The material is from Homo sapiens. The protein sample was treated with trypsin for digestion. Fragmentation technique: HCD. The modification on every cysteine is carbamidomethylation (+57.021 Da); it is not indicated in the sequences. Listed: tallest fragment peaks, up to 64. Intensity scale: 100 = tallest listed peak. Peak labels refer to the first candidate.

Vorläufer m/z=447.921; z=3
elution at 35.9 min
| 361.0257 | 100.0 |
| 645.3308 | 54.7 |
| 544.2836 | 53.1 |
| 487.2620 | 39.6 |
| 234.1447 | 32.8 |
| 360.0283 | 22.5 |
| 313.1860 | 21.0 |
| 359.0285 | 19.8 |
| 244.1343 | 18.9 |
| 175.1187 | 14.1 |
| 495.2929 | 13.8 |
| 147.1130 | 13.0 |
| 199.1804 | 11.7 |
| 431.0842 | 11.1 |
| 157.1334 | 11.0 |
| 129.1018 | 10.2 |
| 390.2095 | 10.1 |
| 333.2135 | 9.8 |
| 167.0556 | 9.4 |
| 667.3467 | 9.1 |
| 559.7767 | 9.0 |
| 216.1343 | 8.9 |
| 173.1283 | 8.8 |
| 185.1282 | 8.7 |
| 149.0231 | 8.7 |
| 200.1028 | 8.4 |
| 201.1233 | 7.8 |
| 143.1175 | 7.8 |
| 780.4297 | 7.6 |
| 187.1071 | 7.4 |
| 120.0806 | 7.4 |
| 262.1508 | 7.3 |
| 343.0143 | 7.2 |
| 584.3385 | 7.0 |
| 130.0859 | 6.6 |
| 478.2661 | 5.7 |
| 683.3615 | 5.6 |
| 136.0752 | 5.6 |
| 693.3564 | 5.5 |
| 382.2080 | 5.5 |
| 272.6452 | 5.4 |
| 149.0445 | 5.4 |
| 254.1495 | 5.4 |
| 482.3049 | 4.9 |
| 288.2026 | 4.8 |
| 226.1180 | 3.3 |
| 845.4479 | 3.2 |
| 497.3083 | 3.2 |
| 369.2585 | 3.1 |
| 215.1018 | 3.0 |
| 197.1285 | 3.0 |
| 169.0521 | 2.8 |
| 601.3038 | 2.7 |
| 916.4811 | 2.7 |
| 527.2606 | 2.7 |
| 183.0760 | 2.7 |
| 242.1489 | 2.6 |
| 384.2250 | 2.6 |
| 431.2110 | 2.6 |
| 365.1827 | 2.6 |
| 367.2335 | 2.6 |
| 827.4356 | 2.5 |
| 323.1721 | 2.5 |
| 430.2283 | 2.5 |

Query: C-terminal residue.
It is arginine (R).

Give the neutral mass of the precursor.
Take the m/z, subtract 1.00728, multiply what remains by 3, and you get 1340.741 Da.

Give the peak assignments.
- 157.1334: a2
- 175.1187: y1
- 185.1282: b2
- 244.1343: y4 2+
- 262.1508: y2
- 272.6452: y5 2+
- 313.1860: b3
- 323.1721: y6 2+
- 384.2250: int. AQLA
- 390.2095: y3
- 487.2620: y4
- 497.3083: b5
- 527.2606: y5-NH3
- 544.2836: y5
- 584.3385: b6
- 645.3308: y6
- 827.4356: y8-H2O
- 845.4479: y8
- 916.4811: y9

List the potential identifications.
IAQLASITGPQSR
Estimated confidence: very high

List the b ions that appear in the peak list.
b2, b3, b5 and b6.

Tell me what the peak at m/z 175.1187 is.
What appears at m/z 175.1187 is y1, namely the last residue (R), charge 1+.

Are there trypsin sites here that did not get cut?
Zero.